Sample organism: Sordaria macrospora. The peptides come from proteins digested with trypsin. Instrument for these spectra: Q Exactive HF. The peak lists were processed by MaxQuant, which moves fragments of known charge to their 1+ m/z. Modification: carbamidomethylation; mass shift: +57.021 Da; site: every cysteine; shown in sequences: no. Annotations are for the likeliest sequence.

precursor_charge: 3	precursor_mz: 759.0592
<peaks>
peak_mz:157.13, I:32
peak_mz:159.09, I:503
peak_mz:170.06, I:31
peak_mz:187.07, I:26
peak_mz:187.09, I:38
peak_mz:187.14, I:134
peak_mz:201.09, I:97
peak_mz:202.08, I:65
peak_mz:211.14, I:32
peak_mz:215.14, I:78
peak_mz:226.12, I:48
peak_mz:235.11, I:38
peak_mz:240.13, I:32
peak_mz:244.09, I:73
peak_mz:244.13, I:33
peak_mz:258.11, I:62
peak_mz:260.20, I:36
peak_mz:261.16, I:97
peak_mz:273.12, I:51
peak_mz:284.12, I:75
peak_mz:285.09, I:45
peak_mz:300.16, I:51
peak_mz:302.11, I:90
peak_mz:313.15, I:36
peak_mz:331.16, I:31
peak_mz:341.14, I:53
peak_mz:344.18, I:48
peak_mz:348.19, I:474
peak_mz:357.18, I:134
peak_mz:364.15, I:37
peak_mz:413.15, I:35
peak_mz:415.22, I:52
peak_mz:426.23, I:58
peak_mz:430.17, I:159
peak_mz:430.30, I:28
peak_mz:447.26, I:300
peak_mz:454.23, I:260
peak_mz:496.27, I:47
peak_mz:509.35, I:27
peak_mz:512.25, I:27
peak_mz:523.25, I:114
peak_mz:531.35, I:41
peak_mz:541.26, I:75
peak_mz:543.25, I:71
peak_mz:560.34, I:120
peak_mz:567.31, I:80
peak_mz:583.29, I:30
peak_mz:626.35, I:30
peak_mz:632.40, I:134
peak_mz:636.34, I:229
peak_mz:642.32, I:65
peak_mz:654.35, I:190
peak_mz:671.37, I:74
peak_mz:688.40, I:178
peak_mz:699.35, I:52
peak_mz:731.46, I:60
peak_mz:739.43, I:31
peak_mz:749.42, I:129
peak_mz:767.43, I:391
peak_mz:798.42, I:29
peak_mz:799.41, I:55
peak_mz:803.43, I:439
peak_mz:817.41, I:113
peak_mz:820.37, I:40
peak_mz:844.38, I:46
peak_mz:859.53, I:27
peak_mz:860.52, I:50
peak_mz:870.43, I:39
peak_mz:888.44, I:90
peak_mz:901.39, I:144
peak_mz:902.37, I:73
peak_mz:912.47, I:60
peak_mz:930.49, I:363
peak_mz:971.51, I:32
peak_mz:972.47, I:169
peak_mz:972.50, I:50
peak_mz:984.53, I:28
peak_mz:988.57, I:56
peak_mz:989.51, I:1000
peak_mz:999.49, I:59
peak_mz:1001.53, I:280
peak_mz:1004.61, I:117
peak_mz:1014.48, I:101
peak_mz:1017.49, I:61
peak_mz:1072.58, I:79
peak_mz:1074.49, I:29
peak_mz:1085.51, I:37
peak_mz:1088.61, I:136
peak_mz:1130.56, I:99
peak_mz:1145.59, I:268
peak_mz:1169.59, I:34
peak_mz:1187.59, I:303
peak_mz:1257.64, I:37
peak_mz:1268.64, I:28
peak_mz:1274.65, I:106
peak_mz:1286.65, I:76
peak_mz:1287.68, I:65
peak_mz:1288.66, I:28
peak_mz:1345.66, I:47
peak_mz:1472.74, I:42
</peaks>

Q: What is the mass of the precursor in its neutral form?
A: The m/z less the proton mass (1.00728), all multiplied by 3, is 2274.156 Da.

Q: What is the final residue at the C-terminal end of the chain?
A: It is lysine (K).

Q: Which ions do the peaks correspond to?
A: 159.09 [W immonium], 187.07 [int(AD)], 201.09 [int(AE)], 202.08 [int(SN)], 211.14 [b2], 235.11 [int(YA)], 244.09 [int(DQ)], 244.13 [y2-NH3], 258.11 [int(AEG)], 261.16 [y2], 284.12 [int(PAD)], 302.11 [int(WD)], 331.16 [y3-NH3], 341.14 [int(PADG)], 348.19 [y3], 357.18 [int(DQI)], 364.15 [int(YAE)], 426.23 [a5], 430.17 [int(WDQ)], 447.26 [y4], 454.23 [b5], 541.26 [int(PADGLS)], 543.25 [int(WDQI)], 560.34 [y5], 567.31 [b6], 626.35 [a7], 636.34 [b7-H2O], 654.35 [b7], 671.37 [y6-NH3], 688.40 [y6], 739.43 [a8], 749.42 [b8-H2O], 767.43 [b8], 803.43 [y7], 912.47 [b9-H2O], 930.49 [b9], 971.51 [y8-H2O], 972.47 [y8-NH3], 989.51 [y8], 1001.53 [b10], 1130.56 [b11], 1145.59 [y10], 1169.59 [b12-H2O], 1187.59 [b12], 1268.64 [b13-H2O], 1274.65 [y11], 1286.65 [b13], 1345.66 [y12], 1472.74 [b14]

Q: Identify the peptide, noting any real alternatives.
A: IPADGLSIYAEGVWDQIVSNK
Chance of being right: 0.98

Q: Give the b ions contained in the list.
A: b2, b5, b6, b7, b8, b9, b10, b11, b12, b13 and b14.

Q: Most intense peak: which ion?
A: The peak at m/z 989.51 comes from y8, that is, the last 8 residues (WDQIVSNK), charge 1+.

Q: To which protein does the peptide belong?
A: GB1/RHD3-type G domain-containing protein (SEY1, A0A8S8ZF01), residues 292 to 312.

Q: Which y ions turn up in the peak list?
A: y2, y3, y4, y5, y6, y7, y8, y10, y11 and y12.